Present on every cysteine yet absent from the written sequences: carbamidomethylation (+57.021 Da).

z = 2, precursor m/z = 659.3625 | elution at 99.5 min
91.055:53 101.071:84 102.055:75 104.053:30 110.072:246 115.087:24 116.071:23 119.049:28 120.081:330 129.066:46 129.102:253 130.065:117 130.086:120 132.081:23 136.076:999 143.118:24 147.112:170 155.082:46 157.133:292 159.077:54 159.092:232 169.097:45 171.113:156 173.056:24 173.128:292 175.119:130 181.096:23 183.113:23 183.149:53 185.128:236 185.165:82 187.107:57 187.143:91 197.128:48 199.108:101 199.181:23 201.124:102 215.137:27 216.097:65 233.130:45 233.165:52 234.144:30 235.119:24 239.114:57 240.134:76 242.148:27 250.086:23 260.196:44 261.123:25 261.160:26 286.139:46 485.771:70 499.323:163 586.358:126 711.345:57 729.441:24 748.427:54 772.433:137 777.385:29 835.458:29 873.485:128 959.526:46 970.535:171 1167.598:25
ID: ALYPTWSPAAIK
P(correct): 99%
Formula: C64H96N14O16 | Theoretical neutral mass: 1316.7129 Da | Error: -1.8 ppm | Observed mass: 1316.710 Da | Stretches of unproven order: A1-L2, P8-A10
Annotated peaks: 129.102 = y1-H2O; 130.086 = y1-NH3; 136.076 = Imm-Y; 147.112 = y1; 157.133 = a2; 159.092 = Imm-W; 169.097 = PA internal; 171.113 = PT-CO internal; 181.096 = PT-H2O internal; 185.128 = b2; 199.108 = PT internal; 233.130 = YP-CO internal; 240.134 = PAA internal; 260.196 = y2; 261.123 = YP internal; 485.771 = y9++; 499.323 = y5; 586.358 = y6; 772.433 = y7; 873.485 = y8; 970.535 = y9

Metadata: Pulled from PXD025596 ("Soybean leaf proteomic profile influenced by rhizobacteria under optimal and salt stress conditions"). Taxon: Glycine max. Soybean seeds were inoculated with the rhizobacteria Rhizobium sp. SL42, Hydrogenophaga sp. SL48, or both, with or without Bradyrhizobium japonicum, and grown under optimal or 150 mM NaCl conditions. Leaf proteomes were compared between inoculated and control plants to study growth promotion and salt stress responses. Digestion enzyme: trypsin. Data acquired on Q Exactive HF.